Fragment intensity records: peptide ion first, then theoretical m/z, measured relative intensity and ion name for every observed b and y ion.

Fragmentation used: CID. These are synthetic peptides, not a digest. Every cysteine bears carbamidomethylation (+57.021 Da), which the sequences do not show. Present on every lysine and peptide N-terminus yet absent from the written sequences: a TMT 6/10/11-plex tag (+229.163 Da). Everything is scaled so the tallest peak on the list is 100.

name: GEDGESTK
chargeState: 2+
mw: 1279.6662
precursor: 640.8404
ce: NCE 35
data:
  - [287.192, 5, "b1"]
  - [376.276, 8, "y1"]
  - [416.234, 10, "b2"]
  - [433.227, 2, "y6^2"]
  - [477.323, 5, "y2"]
  - [531.261, 100, "b3"]
  - [564.355, 27, "y3"]
  - [588.283, 4, "b4"]
  - [693.398, 2, "y4"]
  - [717.325, 15, "b5"]
  - [750.419, 85, "y5"]
  - [804.357, 4, "b6"]
  - [865.446, 10, "y6"]
  - [905.405, 3, "b7"]
  - [994.489, 2, "y7"]

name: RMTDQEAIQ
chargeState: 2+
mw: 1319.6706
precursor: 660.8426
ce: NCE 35
data:
  - [260.160, 4, "y2"]
  - [331.198, 2, "y3"]
  - [367.197, 16, "b4^2"]
  - [386.271, 3, "b1"]
  - [431.226, 4, "b5^2"]
  - [495.747, 36, "b6^2"]
  - [517.312, 11, "b2"]
  - [531.266, 100, "b7^2"]
  - [587.808, 74, "b8^2"]
  - [588.299, 43, "y5"]
  - [618.359, 4, "b3"]
  - [733.386, 47, "b4"]
  - [861.445, 3, "b5"]
  - [990.488, 6, "b6"]
  - [1061.525, 21, "b7"]
  - [1174.609, 25, "b8"]

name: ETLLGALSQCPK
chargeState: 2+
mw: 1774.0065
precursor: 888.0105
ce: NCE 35
data:
  - [359.213, 13, "b1"]
  - [376.276, 20, "y1"]
  - [460.260, 22, "b2"]
  - [473.328, 59, "y2"]
  - [481.271, 1, "y6^2"]
  - [516.789, 4, "y7^2"]
  - [545.300, 13, "y8^2"]
  - [573.345, 44, "b3"]
  - [633.359, 36, "y3"]
  - [658.384, 6, "y10^2"]
  - [686.429, 79, "b4"]
  - [743.450, 45, "b5"]
  - [761.418, 13, "y4"]
  - [814.487, 54, "b6"]
  - [848.450, 70, "y5"]
  - [927.571, 42, "b7"]
  - [961.534, 48, "y6"]
  - [1014.603, 25, "b8"]
  - [1032.571, 21, "y7"]
  - [1089.592, 100, "y8"]
  - [1142.662, 14, "b9"]
  - [1202.677, 44, "y9"]
  - [1302.693, 27, "b10"]
  - [1315.760, 16, "y10"]
  - [1399.745, 4, "b11"]
  - [1416.808, 13, "y11"]

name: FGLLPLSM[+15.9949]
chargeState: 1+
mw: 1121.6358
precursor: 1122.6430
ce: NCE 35
data:
  - [377.239, 3, "b1"]
  - [434.260, 10, "b2"]
  - [463.222, 5, "y4"]
  - [547.344, 34, "b3"]
  - [576.306, 2, "y5"]
  - [660.428, 100, "b4"]
  - [757.481, 3, "b5"]
  - [870.565, 23, "b6"]
  - [957.597, 28, "b7"]

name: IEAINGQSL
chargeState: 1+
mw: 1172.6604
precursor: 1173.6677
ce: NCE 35
data:
  - [343.254, 5, "b1"]
  - [472.297, 42, "b2"]
  - [543.334, 51, "b3"]
  - [656.418, 62, "b4"]
  - [770.461, 52, "b5"]
  - [827.482, 28, "b6"]
  - [831.421, 2, "y8"]
  - [955.541, 100, "b7"]
  - [1042.573, 61, "b8"]

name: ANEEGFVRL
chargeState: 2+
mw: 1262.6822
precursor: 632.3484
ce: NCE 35
data:
  - [288.203, 2, "y2"]
  - [301.207, 10, "b1"]
  - [387.271, 5, "y3"]
  - [415.250, 10, "b2"]
  - [425.227, 1, "y7^2"]
  - [534.340, 2, "y4"]
  - [544.293, 49, "b3"]
  - [566.801, 100, "b8^2"]
  - [591.361, 67, "y5"]
  - [673.335, 67, "b4"]
  - [720.404, 41, "y6"]
  - [730.357, 30, "b5"]
  - [849.446, 13, "y7"]
  - [877.425, 50, "b6"]
  - [963.489, 21, "y8"]
  - [976.494, 29, "b7"]

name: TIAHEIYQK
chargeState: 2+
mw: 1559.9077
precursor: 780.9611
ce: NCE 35
data:
  - [326.703, 1, "b4^2"]
  - [331.218, 34, "b1"]
  - [376.276, 48, "y1"]
  - [391.224, 2, "b5^2"]
  - [444.302, 54, "b2"]
  - [447.766, 2, "b6^2"]
  - [504.334, 45, "y2"]
  - [515.339, 85, "b3"]
  - [523.795, 8, "y6^2"]
  - [529.298, 2, "b7^2"]
  - [559.314, 4, "y7^2"]
  - [593.327, 3, "b8^2"]
  - [615.856, 6, "y8^2"]
  - [652.398, 62, "b4"]
  - [667.398, 100, "y3"]
  - [894.525, 57, "b6"]
  - [909.524, 65, "y5"]
  - [1046.583, 94, "y6"]
  - [1057.588, 27, "b7"]
  - [1117.620, 71, "y7"]
  - [1185.646, 30, "b8"]
  - [1230.704, 28, "y8"]

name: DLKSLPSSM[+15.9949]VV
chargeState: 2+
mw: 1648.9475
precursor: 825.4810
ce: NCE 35
data:
  - [345.197, 6, "b1"]
  - [458.281, 6, "b2"]
  - [508.331, 10, "b5^2"]
  - [600.374, 6, "b7^2"]
  - [635.307, 19, "y6"]
  - [643.890, 16, "b8^2"]
  - [717.407, 94, "b9^2"]
  - [766.942, 100, "b10^2"]
  - [902.571, 3, "b4"]
  - [1015.655, 29, "b5"]

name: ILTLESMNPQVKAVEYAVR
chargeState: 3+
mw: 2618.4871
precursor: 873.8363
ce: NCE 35
data:
  - [274.187, 1, "y2"]
  - [343.254, 22, "b1"]
  - [345.224, 5, "y3"]
  - [456.338, 17, "b2"]
  - [508.288, 26, "y4"]
  - [557.386, 17, "b3"]
  - [582.851, 9, "y8^2"]
  - [632.385, 4, "y9^2"]
  - [637.330, 10, "y5"]
  - [670.470, 22, "b4"]
  - [696.414, 1, "y10^2"]
  - [736.399, 17, "y6"]
  - [744.940, 52, "y11^2"]
  - [799.513, 33, "b5"]
  - [801.962, 21, "y12^2"]
  - [807.436, 21, "y7"]
  - [867.482, 2, "y13^2"]
  - [886.545, 14, "b6"]
  - [907.036, 25, "b12^2"]
  - [910.998, 43, "y14^2"]
  - [942.555, 17, "b13^2"]
  - [975.519, 13, "y15^2"]
  - [992.089, 18, "b14^2"]
  - [1017.585, 12, "b7"]
  - [1032.062, 22, "y16^2"]
  - [1056.611, 39, "b15^2"]
  - [1082.585, 46, "y17^2"]
  - [1131.628, 43, "b8"]
  - [1138.142, 26, "b16^2"]
  - [1139.127, 100, "y18^2"]
  - [1164.694, 14, "y8"]
  - [1173.661, 30, "b17^2"]
  - [1223.195, 36, "b18^2"]
  - [1228.681, 2, "b9"]
  - [1263.762, 8, "y9"]
  - [1356.740, 1, "b10"]
  - [1391.821, 2, "y10"]
  - [1455.808, 3, "b11"]
  - [1488.874, 15, "y11"]
  - [1602.917, 2, "y12"]
  - [1820.989, 2, "y14"]

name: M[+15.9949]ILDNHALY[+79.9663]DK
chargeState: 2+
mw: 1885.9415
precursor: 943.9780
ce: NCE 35
data:
  - [376.276, 63, "y1"]
  - [377.206, 11, "b1"]
  - [459.730, 2, "y5^2"]
  - [490.290, 9, "b2"]
  - [491.303, 9, "y2"]
  - [585.281, 1, "y7^2"]
  - [603.374, 13, "b3"]
  - [698.830, 3, "b9^2"]
  - [718.401, 73, "b4"]
  - [734.332, 17, "y3"]
  - [755.879, 6, "y10^2"]
  - [832.444, 20, "b5"]
  - [847.416, 27, "y4"]
  - [918.453, 30, "y5"]
  - [969.503, 9, "b6"]
  - [1040.540, 12, "b7"]
  - [1055.512, 13, "y6"]
  - [1153.624, 12, "b8"]
  - [1169.555, 100, "y7"]
  - [1284.582, 20, "y8"]
  - [1396.653, 7, "b9"]
  - [1397.666, 17, "y9"]
  - [1510.750, 11, "y10"]
  - [1511.680, 43, "b10"]

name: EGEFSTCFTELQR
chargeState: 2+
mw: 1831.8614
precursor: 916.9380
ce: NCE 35
data:
  - [303.178, 3, "y2"]
  - [359.213, 39, "b1"]
  - [416.234, 42, "b2"]
  - [527.753, 3, "y8^2"]
  - [545.277, 100, "b3"]
  - [571.269, 2, "y9^2"]
  - [644.803, 5, "y10^2"]
  - [646.352, 19, "y5"]
  - [692.345, 50, "b4"]
  - [709.324, 4, "y11^2"]
  - [779.377, 39, "b5"]
  - [793.420, 25, "y6"]
  - [880.425, 34, "b6"]
  - [953.451, 27, "y7"]
  - [1040.456, 36, "b7"]
  - [1054.499, 32, "y8"]
  - [1141.531, 62, "y9"]
  - [1187.524, 40, "b8"]
  - [1288.572, 100, "b9"]
  - [1417.614, 71, "b10"]
  - [1474.663, 66, "y12"]
  - [1530.698, 20, "b11"]
  - [1658.757, 27, "b12"]